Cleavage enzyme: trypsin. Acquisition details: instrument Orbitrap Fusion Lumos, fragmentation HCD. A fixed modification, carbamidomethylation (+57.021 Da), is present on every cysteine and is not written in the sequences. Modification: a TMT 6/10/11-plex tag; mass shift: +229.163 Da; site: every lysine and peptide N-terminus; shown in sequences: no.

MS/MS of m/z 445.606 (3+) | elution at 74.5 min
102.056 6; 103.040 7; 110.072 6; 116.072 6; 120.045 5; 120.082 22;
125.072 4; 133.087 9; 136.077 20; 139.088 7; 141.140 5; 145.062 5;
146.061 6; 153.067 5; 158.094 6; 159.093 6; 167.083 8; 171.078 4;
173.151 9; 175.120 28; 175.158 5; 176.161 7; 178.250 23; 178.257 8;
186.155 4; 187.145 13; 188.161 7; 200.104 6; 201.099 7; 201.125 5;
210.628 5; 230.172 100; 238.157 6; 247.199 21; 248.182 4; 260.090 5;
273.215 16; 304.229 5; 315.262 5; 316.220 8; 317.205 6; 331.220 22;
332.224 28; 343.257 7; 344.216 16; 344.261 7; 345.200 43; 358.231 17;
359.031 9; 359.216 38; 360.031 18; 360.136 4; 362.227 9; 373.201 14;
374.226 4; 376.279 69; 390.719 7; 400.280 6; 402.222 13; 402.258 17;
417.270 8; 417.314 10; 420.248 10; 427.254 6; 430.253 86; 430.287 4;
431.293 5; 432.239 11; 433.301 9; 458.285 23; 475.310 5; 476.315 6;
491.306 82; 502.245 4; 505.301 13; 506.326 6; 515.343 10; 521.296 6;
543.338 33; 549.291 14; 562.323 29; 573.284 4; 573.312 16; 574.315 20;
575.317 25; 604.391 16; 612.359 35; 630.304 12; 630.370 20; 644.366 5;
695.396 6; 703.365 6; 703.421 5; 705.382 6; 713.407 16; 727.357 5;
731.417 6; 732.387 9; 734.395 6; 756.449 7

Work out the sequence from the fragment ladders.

Precursor record: m/z 445.606 | charge 3+ | neutral mass 1333.796 Da.

The y ions, taken from the C-terminus, build up from water plus a proton (19.018):
y1 376.279: +357.261 = K(+229.16)
y2 491.306: +115.027 = D
y3 604.391: +113.085 = L/I
Interval from the last y ion to the full peptide (MH+): 730.41 = a gap, left open

The b-ion series, read from the N-terminus, with a start of 1.007 (one proton):
b1 359.216: +358.209 = E with the terminal +229.16
b2 430.253: +71.037 = A
b3 543.338: +113.085 = L/I
b4 630.370: +87.032 = S
b5 731.417: +101.047 = T
Gap from the last b ion to MH+ - H2O: 585.38 = a gap, left open

The matched peptide is EAISTLDK, calculated mass 1333.786 Da. The mass differences alone cannot distinguish L from I.

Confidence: 99%
Explained peaks:
* 376.279 = y(1)
* 491.306 = y(2)
* 604.391 = y(3)
* 359.216 = b(1)
* 430.253 = b(2)
* 543.338 = b(3)
* 630.370 = b(4)
* 731.417 = b(5)
* 344.216 = y(4)-H2O++
* 612.359 = b(4)-H2O
* 713.407 = b(5)-H2O
* 331.220 = a(1)
* 402.258 = a(2)
* 515.343 = a(3)
* 703.421 = a(5)
* 102.056 = immonium E
* 230.172 = intact tag